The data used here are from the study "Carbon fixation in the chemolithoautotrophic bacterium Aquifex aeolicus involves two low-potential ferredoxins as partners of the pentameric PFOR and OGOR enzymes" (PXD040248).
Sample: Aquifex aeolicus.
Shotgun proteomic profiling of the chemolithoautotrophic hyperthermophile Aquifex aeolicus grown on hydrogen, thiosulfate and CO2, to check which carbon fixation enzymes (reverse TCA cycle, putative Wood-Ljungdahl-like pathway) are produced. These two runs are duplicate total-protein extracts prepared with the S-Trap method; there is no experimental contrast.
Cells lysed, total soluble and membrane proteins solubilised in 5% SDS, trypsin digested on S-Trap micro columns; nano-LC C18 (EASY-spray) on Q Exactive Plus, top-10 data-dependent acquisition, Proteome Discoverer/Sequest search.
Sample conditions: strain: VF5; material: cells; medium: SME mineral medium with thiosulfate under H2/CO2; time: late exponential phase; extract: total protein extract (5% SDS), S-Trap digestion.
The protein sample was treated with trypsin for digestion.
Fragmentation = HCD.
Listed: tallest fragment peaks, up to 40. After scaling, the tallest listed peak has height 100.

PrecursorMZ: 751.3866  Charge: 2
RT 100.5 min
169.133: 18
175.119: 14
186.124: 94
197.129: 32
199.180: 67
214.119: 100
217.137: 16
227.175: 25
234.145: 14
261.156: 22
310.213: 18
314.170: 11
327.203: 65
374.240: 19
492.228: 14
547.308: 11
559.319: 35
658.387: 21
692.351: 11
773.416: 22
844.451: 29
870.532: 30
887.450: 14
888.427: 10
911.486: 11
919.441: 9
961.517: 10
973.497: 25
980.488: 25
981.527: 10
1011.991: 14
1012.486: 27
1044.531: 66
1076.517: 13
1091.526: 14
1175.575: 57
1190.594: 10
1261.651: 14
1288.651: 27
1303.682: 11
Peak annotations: a2 = 186.12 | b2 = 214.12 | y3 = 261.16 | b3 = 327.20 | y4 = 374.24 | y6 = 559.32 | y7 = 658.39 | y8 = 773.42 | y9 = 844.45 | y10 = 973.50 | y11 = 1044.53 | y12 = 1175.58 | y13 = 1288.65
Proposed peptides: {"NVIMAEADVGQIGGK": "99%"}
Monoisotopic mass: 1500.7606 Da; Precursor error: -1.3 ppm; Explained intensity: 55%; Bond coverage: 10 of 14; Peptide ends: one end was not made by the enzyme; Residues the ladder does not order: N1-V2, G10-Q11, G13-K15